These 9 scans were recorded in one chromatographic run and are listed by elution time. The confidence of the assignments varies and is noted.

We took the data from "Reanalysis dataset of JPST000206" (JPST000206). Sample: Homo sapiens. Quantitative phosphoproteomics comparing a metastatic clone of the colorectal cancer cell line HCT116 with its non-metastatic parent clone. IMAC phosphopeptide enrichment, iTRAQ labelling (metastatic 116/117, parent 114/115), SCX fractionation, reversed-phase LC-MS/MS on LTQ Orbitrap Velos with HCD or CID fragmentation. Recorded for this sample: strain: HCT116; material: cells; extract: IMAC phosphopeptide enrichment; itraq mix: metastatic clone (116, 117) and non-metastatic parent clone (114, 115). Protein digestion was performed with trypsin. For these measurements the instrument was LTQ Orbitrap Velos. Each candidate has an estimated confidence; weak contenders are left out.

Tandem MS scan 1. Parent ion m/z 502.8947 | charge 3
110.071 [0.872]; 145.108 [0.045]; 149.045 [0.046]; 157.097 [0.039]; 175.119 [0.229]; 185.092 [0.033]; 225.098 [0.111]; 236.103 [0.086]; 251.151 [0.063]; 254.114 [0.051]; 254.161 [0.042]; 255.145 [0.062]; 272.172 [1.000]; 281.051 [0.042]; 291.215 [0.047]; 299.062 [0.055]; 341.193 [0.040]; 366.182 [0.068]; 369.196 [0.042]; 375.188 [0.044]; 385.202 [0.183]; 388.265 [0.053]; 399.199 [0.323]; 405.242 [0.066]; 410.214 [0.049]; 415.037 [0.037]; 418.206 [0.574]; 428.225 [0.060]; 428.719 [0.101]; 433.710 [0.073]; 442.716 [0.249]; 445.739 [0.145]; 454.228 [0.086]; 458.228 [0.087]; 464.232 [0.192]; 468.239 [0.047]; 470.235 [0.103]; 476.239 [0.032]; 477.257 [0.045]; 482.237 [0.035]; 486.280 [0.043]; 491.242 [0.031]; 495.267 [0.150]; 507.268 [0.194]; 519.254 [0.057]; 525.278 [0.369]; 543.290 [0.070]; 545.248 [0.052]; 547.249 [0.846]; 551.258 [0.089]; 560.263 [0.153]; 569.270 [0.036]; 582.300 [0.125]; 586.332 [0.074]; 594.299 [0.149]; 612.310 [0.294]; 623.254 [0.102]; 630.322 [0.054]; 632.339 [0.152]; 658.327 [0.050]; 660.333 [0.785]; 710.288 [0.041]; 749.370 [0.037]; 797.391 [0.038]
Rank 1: [+144.1021]-GTDELHSPSS[+79.9663]PR
Match probability: 95%
Calculated monoisotopic mass: 1505.6633 Da | Intensity explained: 71% | Taxon: Homo sapiens | Residues whose order the peaks leave open: G1-D3, S9-S10
Marked peaks: 110.071 Imm-H, 145.108 whole tag, 157.097 internal SP-CO, 175.119 y1, 185.092 internal SP, 225.098 internal HS, 251.151 internal LH, 254.161 y2-H2O, 255.145 y2-NH3, 272.172 y2, 341.193 y3-H3PO4, 375.188 y7-H3PO4²⁺, 399.199 b6²⁺, 418.206 b3, 428.225 y4-H3PO4, 433.710 b7-H2O²⁺, 442.716 b7²⁺, 470.235 prec-H3PO4³⁺, 482.237 b8-H2O²⁺, 491.242 b8²⁺, 519.254 a4, 525.278 y5-H3PO4, 547.249 b4, 569.270 b10-H3PO4²⁺, 612.310 y6-H3PO4, 623.254 y5, 632.339 a5, 660.333 b5, 710.288 y6, 749.370 y7-H3PO4, 797.391 b6

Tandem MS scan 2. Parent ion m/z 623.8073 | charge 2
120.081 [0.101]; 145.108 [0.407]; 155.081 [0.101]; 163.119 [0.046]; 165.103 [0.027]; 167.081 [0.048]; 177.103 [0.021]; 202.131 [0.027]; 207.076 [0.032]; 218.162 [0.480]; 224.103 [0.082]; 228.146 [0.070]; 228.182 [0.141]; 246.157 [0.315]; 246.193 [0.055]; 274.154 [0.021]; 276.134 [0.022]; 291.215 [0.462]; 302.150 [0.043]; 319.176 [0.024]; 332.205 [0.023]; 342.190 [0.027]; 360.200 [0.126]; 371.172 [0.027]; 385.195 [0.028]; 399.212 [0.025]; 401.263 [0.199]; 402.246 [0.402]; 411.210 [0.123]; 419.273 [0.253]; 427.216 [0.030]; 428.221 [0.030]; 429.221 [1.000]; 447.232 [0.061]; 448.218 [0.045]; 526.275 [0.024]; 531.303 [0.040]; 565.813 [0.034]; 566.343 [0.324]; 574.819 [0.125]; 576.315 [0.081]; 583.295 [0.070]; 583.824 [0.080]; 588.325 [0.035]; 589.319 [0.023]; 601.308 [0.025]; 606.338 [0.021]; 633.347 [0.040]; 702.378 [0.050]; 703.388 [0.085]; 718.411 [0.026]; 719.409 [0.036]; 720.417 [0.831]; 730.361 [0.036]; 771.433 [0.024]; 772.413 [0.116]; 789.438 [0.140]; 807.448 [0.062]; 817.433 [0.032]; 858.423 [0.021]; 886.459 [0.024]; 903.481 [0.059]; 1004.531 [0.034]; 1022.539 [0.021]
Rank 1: [+144.1021]-TNS[+79.9663]PGFQK[+144.1021]
Match probability: 99%
Calculated monoisotopic mass: 1245.5998 Da | Intensity explained: 77% | Taxon: Homo sapiens | Residues whose order the peaks leave open: P4-G5
Marked peaks: 120.081 Imm-F, 145.108 whole tag, 155.081 internal PG, 218.162 a1, 246.157 b1, 276.134 internal FQ, 291.215 y1, 302.150 internal PGF, 332.205 a2, 342.190 b2-H2O, 360.200 b2, 401.263 y2-H2O, 402.246 y2-NH3, 419.273 y2, 429.221 b3-H3PO4, 526.275 b4-H3PO4, 566.343 y3, 574.819 prec-H3PO4²⁺, 583.295 b5-H3PO4, 606.338 y4-NH3, 703.388 y5-NH3, 720.417 y5, 730.361 b6-H3PO4, 789.438 y6-H3PO4, 858.423 b7-H3PO4, 903.481 y7-H3PO4

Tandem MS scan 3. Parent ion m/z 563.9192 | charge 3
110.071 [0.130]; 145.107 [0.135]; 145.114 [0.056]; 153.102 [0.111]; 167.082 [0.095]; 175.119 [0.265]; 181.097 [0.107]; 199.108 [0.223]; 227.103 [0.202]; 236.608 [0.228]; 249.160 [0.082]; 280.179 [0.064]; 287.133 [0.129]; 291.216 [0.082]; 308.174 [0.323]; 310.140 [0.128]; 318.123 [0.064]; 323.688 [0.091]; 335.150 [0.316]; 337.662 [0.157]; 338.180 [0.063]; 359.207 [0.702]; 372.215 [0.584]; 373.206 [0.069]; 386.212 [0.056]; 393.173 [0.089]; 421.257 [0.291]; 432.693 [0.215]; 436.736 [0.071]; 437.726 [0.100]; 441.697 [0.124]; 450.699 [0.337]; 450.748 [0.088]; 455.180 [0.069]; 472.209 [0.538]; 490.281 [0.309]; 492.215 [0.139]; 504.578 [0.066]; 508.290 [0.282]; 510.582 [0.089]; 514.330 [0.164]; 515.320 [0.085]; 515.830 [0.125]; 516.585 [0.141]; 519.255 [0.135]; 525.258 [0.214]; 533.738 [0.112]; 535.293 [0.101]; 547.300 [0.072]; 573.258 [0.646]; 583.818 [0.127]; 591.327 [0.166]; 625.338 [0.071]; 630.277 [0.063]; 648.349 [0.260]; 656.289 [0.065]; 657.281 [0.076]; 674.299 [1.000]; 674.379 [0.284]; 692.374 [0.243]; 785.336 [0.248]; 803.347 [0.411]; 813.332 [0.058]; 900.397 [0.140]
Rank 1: [+144.1021]-YLSTT[+79.9663]PETTHC[+57.0215]R
Match probability: 80%
Could also be: [+144.1021]-YLST[+79.9663]TPETTHC[+57.0215]R, probability 10%; [+144.1021]-YLS[+79.9663]TTPETTHC[+57.0215]R, probability 10%
Same sequence; the site is what is uncertain.
Taxon: Homo sapiens
Marked peaks (first sequence): 110.071 Imm-H, 145.107 whole tag, 175.119 y1, 199.108 internal PE-CO, 227.103 internal PE, 236.608 y3²⁺, 280.179 a1, 287.133 y4²⁺, 308.174 b1, 318.123 y2-NH3, 335.150 y2, 393.173 y6-H2O²⁺, 421.257 b2, 441.697 y7-H2O²⁺, 450.699 y7²⁺, 455.180 y3-NH3, 472.209 y3, 490.281 b3-H2O, 492.215 y8-H3PO4²⁺, 508.290 b3, 573.258 y4, 591.327 b4-H2O, 656.289 y5-H2O, 657.281 y5-NH3, 674.299 y5, 692.374 b5-H3PO4, 785.336 y6-H2O, 803.347 y6, 900.397 y7

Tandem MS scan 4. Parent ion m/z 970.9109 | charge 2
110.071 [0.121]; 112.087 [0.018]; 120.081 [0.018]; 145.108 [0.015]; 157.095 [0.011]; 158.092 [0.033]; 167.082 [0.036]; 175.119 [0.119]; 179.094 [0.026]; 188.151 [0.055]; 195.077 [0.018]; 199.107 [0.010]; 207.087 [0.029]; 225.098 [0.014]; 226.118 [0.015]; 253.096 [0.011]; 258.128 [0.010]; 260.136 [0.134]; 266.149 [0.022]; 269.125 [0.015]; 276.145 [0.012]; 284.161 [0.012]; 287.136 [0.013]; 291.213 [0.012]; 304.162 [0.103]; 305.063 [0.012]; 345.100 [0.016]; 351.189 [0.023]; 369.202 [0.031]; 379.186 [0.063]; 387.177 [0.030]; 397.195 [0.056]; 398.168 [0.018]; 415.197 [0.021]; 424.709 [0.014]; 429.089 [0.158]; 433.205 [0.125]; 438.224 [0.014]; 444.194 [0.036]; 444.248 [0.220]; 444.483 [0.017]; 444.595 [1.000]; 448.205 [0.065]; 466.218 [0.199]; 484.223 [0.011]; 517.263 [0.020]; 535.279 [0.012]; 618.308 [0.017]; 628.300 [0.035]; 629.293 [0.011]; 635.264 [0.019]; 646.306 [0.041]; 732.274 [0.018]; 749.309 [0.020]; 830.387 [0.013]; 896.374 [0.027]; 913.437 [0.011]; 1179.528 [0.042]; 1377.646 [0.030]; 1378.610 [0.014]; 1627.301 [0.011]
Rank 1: [+144.1021]-DHS[+79.9663]PTPSVFNSDEER
Match probability: 80%
Could also be: [+144.1021]-DHSPT[+79.9663]PSVFNSDEER, probability 20%
Same sequence; the site is what is uncertain.
Taxon: Homo sapiens
Marked peaks (first sequence): 110.071 Imm-H, 112.087 Imm-R-NH3, 120.081 Imm-F, 145.108 whole tag, 158.092 y1-NH3, 175.119 y1, 260.136 b1, 266.149 internal PSV-H2O, 284.161 internal PSV, 287.136 y2-NH3, 304.162 y2, 369.202 a2, 379.186 b2-H2O, 397.195 b2, 415.197 y3-H2O, 424.709 b7-H3PO4²⁺, 433.205 y3, 466.218 b3-H3PO4, 635.264 y5, 732.274 y6-NH3, 749.309 y6, 896.374 y7, 1179.528 y10

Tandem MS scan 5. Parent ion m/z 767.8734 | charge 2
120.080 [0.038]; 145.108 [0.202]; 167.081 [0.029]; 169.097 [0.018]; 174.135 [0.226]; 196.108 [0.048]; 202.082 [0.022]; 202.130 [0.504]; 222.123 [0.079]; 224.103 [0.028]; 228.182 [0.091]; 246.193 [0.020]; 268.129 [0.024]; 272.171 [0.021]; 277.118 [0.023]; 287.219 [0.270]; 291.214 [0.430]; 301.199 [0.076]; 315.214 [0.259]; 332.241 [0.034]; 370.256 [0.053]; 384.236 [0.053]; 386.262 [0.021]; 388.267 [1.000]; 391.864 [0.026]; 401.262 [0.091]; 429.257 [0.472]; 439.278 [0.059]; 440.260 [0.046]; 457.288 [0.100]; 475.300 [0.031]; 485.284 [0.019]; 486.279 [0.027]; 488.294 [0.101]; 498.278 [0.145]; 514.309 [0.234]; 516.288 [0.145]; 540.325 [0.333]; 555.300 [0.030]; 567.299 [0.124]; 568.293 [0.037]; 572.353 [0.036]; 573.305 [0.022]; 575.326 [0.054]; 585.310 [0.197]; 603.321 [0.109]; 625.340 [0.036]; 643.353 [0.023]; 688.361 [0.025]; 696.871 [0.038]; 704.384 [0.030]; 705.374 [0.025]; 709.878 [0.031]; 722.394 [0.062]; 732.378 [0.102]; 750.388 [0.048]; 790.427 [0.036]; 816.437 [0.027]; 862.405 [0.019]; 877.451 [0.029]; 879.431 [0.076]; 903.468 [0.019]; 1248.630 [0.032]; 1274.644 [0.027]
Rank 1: [+144.1021]-GLNSSFET[+79.9663]SPK[+144.1021]
Match probability: 55%
Could also be: [+144.1021]-GLNSSFETS[+79.9663]PK[+144.1021], probability 45%
Same sequence; the site is what is uncertain.
Taxon: Homo sapiens
Marked peaks (first sequence): 120.080 Imm-F, 145.108 whole tag, 174.135 a1, 202.082 internal NS, 202.130 b1, 277.118 internal FE, 287.219 a2, 291.214 y1, 315.214 b2, 370.256 y2-H2O, 388.267 y2, 401.262 a3, 429.257 b3, 457.288 y3-H2O, 475.300 y3, 488.294 a4, 498.278 b4-H2O, 516.288 b4, 575.326 a5, 585.310 b5-H2O, 603.321 b5, 722.394 a6, 732.378 b6-H2O, 750.388 b6, 862.405 b7-NH3, 879.431 b7

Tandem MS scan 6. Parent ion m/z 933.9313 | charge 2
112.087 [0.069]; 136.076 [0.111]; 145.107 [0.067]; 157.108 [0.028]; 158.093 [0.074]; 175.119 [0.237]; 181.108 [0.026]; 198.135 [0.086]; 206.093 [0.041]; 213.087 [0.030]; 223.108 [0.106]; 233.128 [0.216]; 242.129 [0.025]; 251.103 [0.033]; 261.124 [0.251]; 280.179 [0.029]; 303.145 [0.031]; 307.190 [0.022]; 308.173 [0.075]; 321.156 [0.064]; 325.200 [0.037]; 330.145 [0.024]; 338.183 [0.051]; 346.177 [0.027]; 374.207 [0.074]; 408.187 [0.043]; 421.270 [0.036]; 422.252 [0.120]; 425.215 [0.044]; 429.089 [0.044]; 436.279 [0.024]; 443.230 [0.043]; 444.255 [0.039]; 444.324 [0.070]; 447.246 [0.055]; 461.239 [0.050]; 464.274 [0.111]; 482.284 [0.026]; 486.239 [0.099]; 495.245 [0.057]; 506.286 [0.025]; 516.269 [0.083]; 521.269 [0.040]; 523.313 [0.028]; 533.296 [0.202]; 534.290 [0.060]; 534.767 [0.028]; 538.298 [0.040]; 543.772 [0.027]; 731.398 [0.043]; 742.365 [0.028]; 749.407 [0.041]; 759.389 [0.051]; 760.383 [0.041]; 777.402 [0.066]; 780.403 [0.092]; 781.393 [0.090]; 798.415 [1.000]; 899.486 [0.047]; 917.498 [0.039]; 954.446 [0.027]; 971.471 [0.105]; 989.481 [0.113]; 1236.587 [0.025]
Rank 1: [+144.1021]-YRS[+79.9663]PEPDPYLSYR
Match probability: 99%
Calculated monoisotopic mass: 1865.8471 Da | Intensity explained: 74% | Taxon: Homo sapiens | Residues whose order the peaks leave open: P4-D7, P8-Y9
Marked peaks: 112.087 Imm-R-NH3, 136.076 Imm-Y, 145.107 whole tag, 157.108 y1-H2O, 158.093 y1-NH3, 175.119 y1, 213.087 internal PD, 223.108 internal SY-CO, 233.128 internal PY-CO, 251.103 internal SY, 261.124 internal PY, 280.179 a1, 308.173 b1, 321.156 y2-NH3, 338.183 y2, 374.207 internal PYL, 408.187 y3-NH3, 425.215 y3, 436.279 a2, 447.246 b2-NH3, 461.239 internal PYLS, 464.274 b2, 486.239 b7-H3PO4²⁺, 521.269 y4-NH3, 533.296 b3-H3PO4, 534.290 b3-H3PO4 M+1, 534.767 b8-H3PO4²⁺, 538.298 y4, 759.389 b5-H3PO4, 760.383 b5-H3PO4 M+1, 780.403 y6-H2O, 781.393 y6-NH3, 798.415 y6, 971.471 b7-H3PO4, 1236.587 y10

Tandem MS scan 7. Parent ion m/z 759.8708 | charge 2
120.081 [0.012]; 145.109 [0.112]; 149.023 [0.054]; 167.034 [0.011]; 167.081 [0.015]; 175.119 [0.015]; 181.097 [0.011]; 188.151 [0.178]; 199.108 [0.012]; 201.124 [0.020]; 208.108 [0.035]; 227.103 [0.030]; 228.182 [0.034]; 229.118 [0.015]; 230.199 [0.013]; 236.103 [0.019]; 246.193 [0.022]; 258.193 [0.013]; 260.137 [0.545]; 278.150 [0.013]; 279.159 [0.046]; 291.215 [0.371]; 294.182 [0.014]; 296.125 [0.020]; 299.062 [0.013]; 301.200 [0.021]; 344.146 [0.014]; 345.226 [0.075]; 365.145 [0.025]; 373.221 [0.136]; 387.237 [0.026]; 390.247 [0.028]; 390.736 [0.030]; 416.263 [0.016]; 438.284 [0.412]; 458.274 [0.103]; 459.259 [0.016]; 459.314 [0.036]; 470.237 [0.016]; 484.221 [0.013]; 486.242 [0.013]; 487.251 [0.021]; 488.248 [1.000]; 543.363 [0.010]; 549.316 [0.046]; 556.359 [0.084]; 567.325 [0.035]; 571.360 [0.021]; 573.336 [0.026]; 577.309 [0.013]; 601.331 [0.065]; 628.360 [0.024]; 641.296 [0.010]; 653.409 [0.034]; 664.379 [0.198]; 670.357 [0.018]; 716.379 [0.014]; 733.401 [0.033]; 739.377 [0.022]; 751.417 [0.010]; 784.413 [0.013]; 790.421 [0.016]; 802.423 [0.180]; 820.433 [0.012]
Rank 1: [+144.1021]-DIDIS[+79.9663]SPEFK[+144.1021]
Match probability: 75%
Could also be: [+144.1021]-DIDISS[+79.9663]PEFK[+144.1021], probability 25%
Same sequence; the site is what is uncertain.
Taxon: Homo sapiens
Marked peaks (first sequence): 120.081 Imm-F, 145.109 whole tag, 199.108 internal PE-CO, 201.124 internal ID-CO, 227.103 internal PE, 229.118 internal ID, 260.137 b1, 291.215 y1, 345.226 a2, 373.221 b2, 438.284 y2, 470.237 b3-H2O, 488.248 b3, 549.316 y3-H2O, 567.325 y3, 573.336 a4, 601.331 b4, 664.379 y4, 670.357 b5-H3PO4, 733.401 y5-H2O, 751.417 y5, 820.433 y6-H3PO4

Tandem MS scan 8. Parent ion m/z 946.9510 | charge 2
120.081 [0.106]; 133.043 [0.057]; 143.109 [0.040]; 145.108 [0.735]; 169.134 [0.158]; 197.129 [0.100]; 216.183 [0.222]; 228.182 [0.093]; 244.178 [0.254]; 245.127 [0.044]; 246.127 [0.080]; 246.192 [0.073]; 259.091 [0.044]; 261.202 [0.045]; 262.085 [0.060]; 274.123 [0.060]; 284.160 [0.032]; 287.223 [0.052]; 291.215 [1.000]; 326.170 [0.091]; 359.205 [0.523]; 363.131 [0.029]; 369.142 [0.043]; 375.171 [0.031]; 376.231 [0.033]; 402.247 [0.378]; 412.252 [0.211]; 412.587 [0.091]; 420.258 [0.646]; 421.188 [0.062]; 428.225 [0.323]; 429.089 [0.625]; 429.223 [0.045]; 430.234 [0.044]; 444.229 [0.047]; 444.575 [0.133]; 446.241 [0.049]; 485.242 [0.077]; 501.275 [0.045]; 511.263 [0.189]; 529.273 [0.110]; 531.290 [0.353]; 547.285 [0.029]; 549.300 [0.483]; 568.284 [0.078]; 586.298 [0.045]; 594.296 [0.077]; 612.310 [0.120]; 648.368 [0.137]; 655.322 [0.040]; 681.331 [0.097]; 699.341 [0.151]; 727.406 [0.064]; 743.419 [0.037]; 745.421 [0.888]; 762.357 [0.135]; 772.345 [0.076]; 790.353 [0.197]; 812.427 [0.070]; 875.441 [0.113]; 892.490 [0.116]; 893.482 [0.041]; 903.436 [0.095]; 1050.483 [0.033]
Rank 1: [+144.1021]-VDSTT[+79.9663]C[+57.0215]LFPVEEK[+144.1021]
Match probability: 80%
Could also be: [+144.1021]-VDST[+79.9663]TC[+57.0215]LFPVEEK[+144.1021], probability 15%
Same sequence; the site is what is uncertain.
Taxon: Homo sapiens
Marked peaks (first sequence): 120.081 Imm-F, 133.043 Imm-C(cam), 145.108 whole tag, 169.134 internal PV-CO, 197.129 internal PV, 216.183 a1, 244.178 b1, 245.127 internal FP, 246.127 internal C[+57.0215]L-CO, 259.091 internal EE, 274.123 internal C[+57.0215]L, 291.215 y1, 326.170 internal PVE, 359.205 b2, 402.247 y2-H2O, 420.258 y2, 421.188 internal C[+57.0215]LF, 428.225 b3-H2O, 429.223 b3-H2O M+1, 446.241 b3, 529.273 b4-H2O, 531.290 y3-H2O, 547.285 b4, 549.300 y3, 648.368 y4, 727.406 y5-H2O, 745.421 y5, 790.353 b6-H3PO4, 892.490 y6, 893.482 y6 M+1, 903.436 b7-H3PO4

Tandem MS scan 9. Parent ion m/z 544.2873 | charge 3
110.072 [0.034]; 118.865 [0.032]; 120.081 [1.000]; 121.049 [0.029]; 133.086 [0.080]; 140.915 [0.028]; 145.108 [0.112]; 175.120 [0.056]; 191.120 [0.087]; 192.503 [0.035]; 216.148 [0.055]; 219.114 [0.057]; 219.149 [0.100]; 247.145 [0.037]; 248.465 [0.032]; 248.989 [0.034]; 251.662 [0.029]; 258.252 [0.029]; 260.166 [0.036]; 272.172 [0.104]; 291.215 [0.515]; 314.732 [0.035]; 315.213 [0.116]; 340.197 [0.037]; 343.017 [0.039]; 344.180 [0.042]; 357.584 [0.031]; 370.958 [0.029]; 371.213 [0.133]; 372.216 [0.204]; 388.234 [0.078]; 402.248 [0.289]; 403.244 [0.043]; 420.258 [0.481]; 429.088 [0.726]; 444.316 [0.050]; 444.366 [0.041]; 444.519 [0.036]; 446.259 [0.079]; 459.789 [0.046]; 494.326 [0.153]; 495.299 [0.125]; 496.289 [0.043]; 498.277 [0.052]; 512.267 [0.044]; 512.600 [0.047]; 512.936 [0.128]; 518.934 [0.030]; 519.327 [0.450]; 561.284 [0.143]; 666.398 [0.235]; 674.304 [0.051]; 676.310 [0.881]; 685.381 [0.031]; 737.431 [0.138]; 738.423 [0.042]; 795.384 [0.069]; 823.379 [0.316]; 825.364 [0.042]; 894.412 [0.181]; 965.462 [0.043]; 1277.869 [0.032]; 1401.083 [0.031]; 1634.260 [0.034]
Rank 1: [+144.1021]-AVMDDFAAFVEK[+144.1021]
Match probability: 90%
Calculated monoisotopic mass: 1629.8316 Da | Intensity explained: 65% | Taxon: Homo sapiens | Residues whose order the peaks leave open: none
Marked peaks: 120.081 Imm-F, 145.108 whole tag, 191.120 internal FA-CO, 216.148 b1, 219.114 internal FA, 219.149 internal FV-CO, 247.145 internal FV, 260.166 y3²⁺, 291.215 y1, 315.213 b2, 402.248 y2-H2O, 420.258 y2, 446.259 b3, 519.327 y3, 561.284 b4, 666.398 y4, 676.310 b5, 737.431 y5, 738.423 y5 M+1, 795.384 a6, 823.379 b6, 894.412 b7, 965.462 b8